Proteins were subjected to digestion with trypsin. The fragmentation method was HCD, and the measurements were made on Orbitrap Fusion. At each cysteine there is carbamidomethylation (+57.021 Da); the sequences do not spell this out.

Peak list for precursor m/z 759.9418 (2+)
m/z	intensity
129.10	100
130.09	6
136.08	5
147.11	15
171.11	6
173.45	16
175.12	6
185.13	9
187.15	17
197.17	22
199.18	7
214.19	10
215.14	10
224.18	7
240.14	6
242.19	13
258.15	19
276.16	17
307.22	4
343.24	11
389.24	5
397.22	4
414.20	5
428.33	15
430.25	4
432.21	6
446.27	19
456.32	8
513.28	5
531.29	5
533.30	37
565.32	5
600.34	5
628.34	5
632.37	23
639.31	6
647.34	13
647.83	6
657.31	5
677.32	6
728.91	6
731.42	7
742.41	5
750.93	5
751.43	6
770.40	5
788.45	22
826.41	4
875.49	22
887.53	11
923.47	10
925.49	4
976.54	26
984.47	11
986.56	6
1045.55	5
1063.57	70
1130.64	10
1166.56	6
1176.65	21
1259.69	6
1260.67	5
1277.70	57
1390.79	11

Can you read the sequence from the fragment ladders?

From precursor m/z 759.9418 and charge 2+, the neutral mass comes to 1517.869 Da.

y ions: C-terminus first, starting mass water plus a proton (19.018):
y1 147.11: +128.09 = K
y2 276.16: +129.05 = E
y3 389.24: +113.08 = L/I
y4 446.27: +57.03 = G
y5 533.30: +87.03 = S
y6 632.37: +99.07 = V
y? 875.49: +243.12 = a gap that could be D + K, or G + W, or R + S
y? 976.54: +101.05 = T
y? 1063.57: +87.03 = S
y? 1176.65: +113.08 = L/I
y? 1277.70: +101.05 = T
y? 1390.79: +113.09 = L/I
Final y -> MH+: 128.09 = K

b series, reading in from the N-terminus, initial value a proton (1.007):
b2 242.19: +241.18 = a gap that could be K + L/I
b3 343.24: +101.05 = T
b4 456.32: +113.08 = L/I
b? 731.42: +275.10 = a gap that could be M(+15.99) + Q
b? 788.45: +57.03 = G
b? 887.53: +99.08 = V
b? 1130.64: +243.11 = a gap that could be D + K, or G + W
How far from the last b ion to MH+ minus water? 370.23 = an unresolved gap

The complement of y 875.49 lies 87.03 from b 731.42: S

Sequence matched: KITISTSGVVSGIEK (theoretical mass 1517.866 Da). The masses do not tell L from I, so that choice is not read from the ladders.

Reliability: very high, 99%
Peak annotations: 129.10 (y1-H2O), 1063.57 (y11), 1277.70 (y13), 533.30 (y5), 976.54 (y10), 632.37 (y6), 788.45 (b8), 875.49 (y9), 1176.65 (y12), 446.27 (y4), 258.15 (y2-H2O), 187.15 (int IT-CO), 276.16 (y2), 147.11 (y1), 428.33 (a4), 242.19 (b2), 343.24 (b3), 887.53 (b9), 1390.79 (y14), 215.14 (int IT), 1130.64 (b12), 214.19 (a2), 456.32 (b4), 224.18 (b2-H2O), 731.42 (b7), 130.09 (y1-NH3), 751.43 (precursor-NH3++), 1259.69 (y13-H2O), 171.11 (int GI), 389.24 (y3), 750.93 (precursor-H2O++), 1260.67 (y13-NH3), 1045.55 (y11-H2O)